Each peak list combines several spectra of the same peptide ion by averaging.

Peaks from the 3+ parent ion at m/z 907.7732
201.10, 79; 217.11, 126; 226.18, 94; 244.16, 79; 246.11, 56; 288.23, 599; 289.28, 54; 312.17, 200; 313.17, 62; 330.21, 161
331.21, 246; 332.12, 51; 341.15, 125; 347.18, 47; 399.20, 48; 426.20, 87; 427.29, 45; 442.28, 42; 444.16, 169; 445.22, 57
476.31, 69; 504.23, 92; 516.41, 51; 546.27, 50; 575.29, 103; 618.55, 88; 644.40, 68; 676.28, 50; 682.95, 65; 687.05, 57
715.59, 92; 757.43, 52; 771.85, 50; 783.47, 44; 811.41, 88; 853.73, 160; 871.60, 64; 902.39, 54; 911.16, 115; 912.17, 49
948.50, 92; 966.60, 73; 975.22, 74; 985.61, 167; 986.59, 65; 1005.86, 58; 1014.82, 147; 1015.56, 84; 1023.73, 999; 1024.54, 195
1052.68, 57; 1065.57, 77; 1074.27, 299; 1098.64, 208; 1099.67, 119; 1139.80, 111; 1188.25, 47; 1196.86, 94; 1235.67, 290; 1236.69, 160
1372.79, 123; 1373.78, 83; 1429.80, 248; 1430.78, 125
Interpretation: [Acetyl]-ASENMTPQDYIGHHLNNLQLDLR, 99%
Mods: acetylation on the N-terminus
Theoretical neutral mass: 2720.2977 Da
From protein: ATP synthase subunit a (atpB, P0AB98)
Residues: 2-24
Taxon: Escherichia coli
Residues whose order the peaks leave open: A1-S2, L20-D21, L22-R23
Fragment ions: 288.23 is y2; 516.41 is y4; 644.40 is y5; 757.43 is y6; 871.60 is y7; 985.61 is y8; 1098.64 is y9; 1235.67 is y10; 618.55 is y10(2+); 1372.79 is y11; 687.05 is y11(2+); 1429.80 is y12; 715.59 is y12(2+); 771.85 is y13(2+); 853.73 is y14(2+); 911.16 is y15(2+); 975.22 is y16(2+); 1023.73 is y17(2+); 1074.27 is y18(2+); 1139.80 is y19(2+); 1196.86 is y20(2+); 201.10 is b2; 330.21 is b3; 444.16 is b4; 575.29 is b5; 676.28 is b6; 312.17 is b3-18; 426.20 is b4-18; 445.22 is b4 M+1; 986.59 is y8 M+1; 1099.67 is y9 M+1; 1236.69 is y10 M+1; 1373.78 is y11 M+1; 1430.78 is y12 M+1

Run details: Sample origin: Escherichia coli. Dissociation method: HCD. Low-resolution MS/MS; allow 0.5 m/z on fragment masses.